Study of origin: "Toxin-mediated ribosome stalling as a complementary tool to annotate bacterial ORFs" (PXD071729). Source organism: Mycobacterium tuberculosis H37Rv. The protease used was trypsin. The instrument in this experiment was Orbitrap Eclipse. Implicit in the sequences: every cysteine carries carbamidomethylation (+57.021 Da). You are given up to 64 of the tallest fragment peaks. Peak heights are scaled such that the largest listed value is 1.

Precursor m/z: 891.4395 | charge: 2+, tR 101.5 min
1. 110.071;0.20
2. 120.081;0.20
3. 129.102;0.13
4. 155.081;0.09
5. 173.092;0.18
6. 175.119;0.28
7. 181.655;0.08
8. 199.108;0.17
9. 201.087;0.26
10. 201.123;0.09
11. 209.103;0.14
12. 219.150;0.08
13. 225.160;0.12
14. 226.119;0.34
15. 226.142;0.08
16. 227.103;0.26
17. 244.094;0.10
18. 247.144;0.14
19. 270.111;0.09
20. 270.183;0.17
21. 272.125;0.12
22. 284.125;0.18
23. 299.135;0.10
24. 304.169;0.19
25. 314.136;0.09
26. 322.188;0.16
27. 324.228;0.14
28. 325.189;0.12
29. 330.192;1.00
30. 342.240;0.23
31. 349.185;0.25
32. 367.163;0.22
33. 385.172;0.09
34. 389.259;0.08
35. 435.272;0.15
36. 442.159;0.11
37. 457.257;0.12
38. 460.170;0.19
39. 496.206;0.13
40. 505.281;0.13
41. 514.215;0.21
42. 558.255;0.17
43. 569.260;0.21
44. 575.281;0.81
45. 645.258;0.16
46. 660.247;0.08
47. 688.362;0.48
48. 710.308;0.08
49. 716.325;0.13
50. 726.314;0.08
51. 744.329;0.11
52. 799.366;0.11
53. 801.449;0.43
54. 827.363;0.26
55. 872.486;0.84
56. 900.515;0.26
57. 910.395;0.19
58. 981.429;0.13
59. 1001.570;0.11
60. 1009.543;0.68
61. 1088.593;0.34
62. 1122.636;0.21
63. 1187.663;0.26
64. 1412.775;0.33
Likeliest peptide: AEAGDTDIHALLPESSR (0.99)
Precursor error: +3.0 ppm
Cleavages seen: 10 of 16
Protein: Biotin-dependent acetyl-/propionyl-coenzyme A carboxylase beta6 subunit (accD6, P9WQH5)
Taxon: Mycobacterium tuberculosis
Neutral mass: 1780.864 Da
Residues whose order the peaks leave open: A1-E2, G4-D7, P13-E14
Fragment annotation: imm. H = 110.071, a2 = 173.092, y1 = 175.119, b2 = 201.087, AGD internal = 244.094, b3 = 272.125, PES internal = 314.136, IHA internal = 322.188, LLP internal = 324.228, y3 = 349.185, IHAL internal = 435.272, y9++ = 505.281, y5-NH3 = 558.255, y5 = 575.281, b7 = 660.247, y6 = 688.362, y7 = 801.449, y8 = 872.486, b9 = 910.395, b10 = 981.429, y9 = 1009.543, y10 = 1122.636